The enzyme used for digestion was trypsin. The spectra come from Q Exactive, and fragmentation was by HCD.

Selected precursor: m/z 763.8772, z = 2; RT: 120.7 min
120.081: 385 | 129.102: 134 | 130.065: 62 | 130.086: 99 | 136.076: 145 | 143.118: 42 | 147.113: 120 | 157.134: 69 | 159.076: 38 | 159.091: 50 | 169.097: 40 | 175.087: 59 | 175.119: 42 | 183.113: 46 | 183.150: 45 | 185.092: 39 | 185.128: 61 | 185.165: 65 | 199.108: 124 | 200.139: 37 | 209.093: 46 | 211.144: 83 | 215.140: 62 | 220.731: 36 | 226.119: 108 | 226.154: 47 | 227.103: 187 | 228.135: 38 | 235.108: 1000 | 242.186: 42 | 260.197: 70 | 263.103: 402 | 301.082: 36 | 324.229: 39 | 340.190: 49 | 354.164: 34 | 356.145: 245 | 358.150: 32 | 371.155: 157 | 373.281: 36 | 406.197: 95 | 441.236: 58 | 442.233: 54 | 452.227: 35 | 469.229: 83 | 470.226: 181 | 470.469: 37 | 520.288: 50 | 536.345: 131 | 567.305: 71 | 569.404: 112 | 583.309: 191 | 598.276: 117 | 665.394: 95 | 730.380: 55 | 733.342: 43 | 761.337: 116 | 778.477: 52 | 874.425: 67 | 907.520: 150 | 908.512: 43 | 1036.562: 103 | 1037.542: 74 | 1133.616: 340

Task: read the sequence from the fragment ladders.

The precursor appears at m/z 763.8772 with charge 2+; its neutral mass is 1525.740 Da.

Take water plus a proton (19.018) as the start and read the y series from the C-terminus:
y1 147.113: +128.095 = K
y2 260.197: +113.084 = L/I
y3 373.281: +113.084 = L/I
y4 536.345: +163.064 = Y
y5 665.394: +129.049 = E
y6 778.477: +113.083 = L/I
y7 907.520: +129.043 = E
y8 1036.562: +129.042 = E
y9 1133.616: +97.054 = P
Mass difference, last y ion to MH+: 393.13 = an unread stretch

These steps get as far as [393.13]PEELEYLLK, leaving the gaps open. L = Leu or Ile.

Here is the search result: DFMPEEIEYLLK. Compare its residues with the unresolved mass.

393.13: DFM, 393.136 by calculation
The peptide's calculated mass is 1525.737 Da.

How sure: firm, 99%
Peak labels: {"a2": 235.11, "b2": 263.10, "immonium F": 120.08, "y9": 1133.62, "int(PEE)": 356.15, "int(PE)": 227.10, "y7": 907.52, "immonium Y": 136.08, "y1-H2O": 129.10, "y4": 536.35, "int(PE-CO)": 199.11, "y1": 147.11, "int(PEEIE)": 598.28, "int(PEEIEY)": 761.34, "y8": 1036.56, "y1-NH3": 130.09, "int(IEY)": 406.20, "y5": 665.39, "int(PEEI)": 469.23, "y9^2": 567.31, "y2": 260.20, "y6": 778.48, "int(PE-H2O)": 209.09, "y2-H2O": 242.19, "y3": 373.28}